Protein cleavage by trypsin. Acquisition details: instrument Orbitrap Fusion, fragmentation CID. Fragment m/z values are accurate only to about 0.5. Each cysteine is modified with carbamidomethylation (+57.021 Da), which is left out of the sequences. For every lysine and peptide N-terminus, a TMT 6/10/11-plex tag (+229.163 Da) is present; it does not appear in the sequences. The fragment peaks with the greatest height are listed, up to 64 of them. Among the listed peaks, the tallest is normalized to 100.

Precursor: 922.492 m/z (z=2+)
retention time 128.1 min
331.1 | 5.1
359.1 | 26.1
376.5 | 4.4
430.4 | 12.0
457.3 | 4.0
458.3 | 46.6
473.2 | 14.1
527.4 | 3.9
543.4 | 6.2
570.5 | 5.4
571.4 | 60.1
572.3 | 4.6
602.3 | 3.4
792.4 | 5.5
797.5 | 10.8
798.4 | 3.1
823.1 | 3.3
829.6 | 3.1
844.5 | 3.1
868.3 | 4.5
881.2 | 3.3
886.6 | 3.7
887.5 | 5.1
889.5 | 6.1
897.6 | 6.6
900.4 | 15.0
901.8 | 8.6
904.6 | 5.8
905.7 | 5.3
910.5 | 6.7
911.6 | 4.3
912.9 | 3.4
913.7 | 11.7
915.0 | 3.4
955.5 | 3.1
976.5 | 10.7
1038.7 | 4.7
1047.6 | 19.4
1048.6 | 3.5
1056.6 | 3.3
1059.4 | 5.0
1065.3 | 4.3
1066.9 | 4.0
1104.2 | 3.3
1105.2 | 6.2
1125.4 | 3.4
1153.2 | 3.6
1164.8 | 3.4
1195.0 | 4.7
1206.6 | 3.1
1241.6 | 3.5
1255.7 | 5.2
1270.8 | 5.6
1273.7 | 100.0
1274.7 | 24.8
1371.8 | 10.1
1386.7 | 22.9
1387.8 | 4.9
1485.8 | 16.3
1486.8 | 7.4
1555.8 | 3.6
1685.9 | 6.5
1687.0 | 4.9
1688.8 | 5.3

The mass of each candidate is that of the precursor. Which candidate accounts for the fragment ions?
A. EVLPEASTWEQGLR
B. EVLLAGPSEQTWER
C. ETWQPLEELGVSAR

Answer: A (EVLPEASTWEQGLR).

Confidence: 99%
Assignments: 359.1 [b1]; 430.4 [a2]; 458.3 [b2]; 473.2 [y4]; 543.4 [a3]; 571.4 [b3]; 572.3 [b3 isotope]; 602.3 [y5]; 797.5 [b5]; 798.4 [b5 isotope]; 889.5 [y7]; 913.7 [p-H2O++]; 955.5 [b7]; 976.5 [y8]; 1038.7 [b8-H2O]; 1047.6 [y9]; 1048.6 [y9 isotope]; 1056.6 [b8]; 1255.7 [y11-H2O]; 1273.7 [y11]; 1274.7 [y11 isotope]; 1371.8 [b10]; 1386.7 [y12]; 1387.8 [y12 isotope]; 1485.8 [y13]; 1486.8 [y13 isotope]